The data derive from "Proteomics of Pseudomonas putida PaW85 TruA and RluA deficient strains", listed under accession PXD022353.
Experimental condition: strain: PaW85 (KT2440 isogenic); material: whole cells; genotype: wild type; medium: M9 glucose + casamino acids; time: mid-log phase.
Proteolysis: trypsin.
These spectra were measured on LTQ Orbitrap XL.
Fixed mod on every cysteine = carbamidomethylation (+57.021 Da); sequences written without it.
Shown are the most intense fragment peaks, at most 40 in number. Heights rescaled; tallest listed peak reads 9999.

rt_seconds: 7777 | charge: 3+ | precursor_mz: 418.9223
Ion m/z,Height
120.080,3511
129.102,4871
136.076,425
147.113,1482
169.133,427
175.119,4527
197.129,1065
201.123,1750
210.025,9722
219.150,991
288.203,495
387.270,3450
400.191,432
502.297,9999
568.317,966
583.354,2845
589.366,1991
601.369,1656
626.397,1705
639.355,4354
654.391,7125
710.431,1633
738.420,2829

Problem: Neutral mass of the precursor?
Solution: 1253.745 Da; that is (m/z − 1.00728) times 3.

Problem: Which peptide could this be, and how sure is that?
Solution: LRELAAVDVLR
Chance of being right: 99%

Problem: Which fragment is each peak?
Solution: 175.119 (y1), 288.203 (y2), 387.270 (y3), 502.297 (y4), 601.369 (y5), 583.354 (b5), 654.391 (b6), 626.397 (a6)

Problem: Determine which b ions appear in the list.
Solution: b5 and b6.

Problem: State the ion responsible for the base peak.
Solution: The peak at m/z 502.297 belongs to y4, i.e. the last 4 residues (DVLR), charge 1+.